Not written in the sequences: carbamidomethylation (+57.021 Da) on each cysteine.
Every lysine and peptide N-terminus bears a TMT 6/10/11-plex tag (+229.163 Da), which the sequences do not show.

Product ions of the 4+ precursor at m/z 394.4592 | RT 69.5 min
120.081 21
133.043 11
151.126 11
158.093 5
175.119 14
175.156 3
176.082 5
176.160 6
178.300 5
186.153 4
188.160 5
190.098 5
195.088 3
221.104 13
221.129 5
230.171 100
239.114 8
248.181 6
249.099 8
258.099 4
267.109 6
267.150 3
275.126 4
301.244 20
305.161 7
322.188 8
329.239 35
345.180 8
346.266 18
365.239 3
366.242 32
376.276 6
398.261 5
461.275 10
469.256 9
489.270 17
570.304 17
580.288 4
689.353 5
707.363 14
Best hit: VCIEHHTFFR [0.99]
Elemental formula: C69[13C]4H108N19[15N]O17S
Precursor mass error: +3.2 ppm
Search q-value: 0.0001
Observed mass: 1573.808 Da
Order not fixed by the main ion series: I3-H5
Fragment assignments:
120.081 21 Imm-F
133.043 11 Imm-C(cam)
151.126 11 ?
158.093 5 y1-NH3
175.119 14 y1
175.156 3 ?
176.082 5 ?
176.160 6 ?
178.300 5 ?
186.153 4 ?
188.160 5 ?
190.098 5 ?
195.088 3 ?
221.104 13 internal HT-H2O
221.129 5 ?
230.171 100 cleaved tag
239.114 8 internal HT
248.181 6 ?
249.099 8 internal EH-H2O
258.099 4 ?
267.109 6 internal EH
267.150 3 ?
275.126 4 internal HH
301.244 20 a1
305.161 7 y2-NH3
322.188 8 y2
329.239 35 b1
345.180 8 y5-H2O²⁺
346.266 18 ?
365.239 3 ?
366.242 32 ?
376.276 6 ?
398.261 5 ?
461.275 10 a2
469.256 9 y3
489.270 17 b2
570.304 17 y4
580.288 4 ?
689.353 5 y5-H2O
707.363 14 y5

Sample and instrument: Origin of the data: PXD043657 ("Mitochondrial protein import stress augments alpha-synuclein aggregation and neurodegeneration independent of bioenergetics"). Taxonomy: Mus musculus. Recorded for this sample: material: spinal cord, Triton X-100 insoluble fraction; extract: 0.5% Triton X-100 insoluble fraction. Protease used: trypsin. Instrument for these spectra: Orbitrap Fusion Lumos.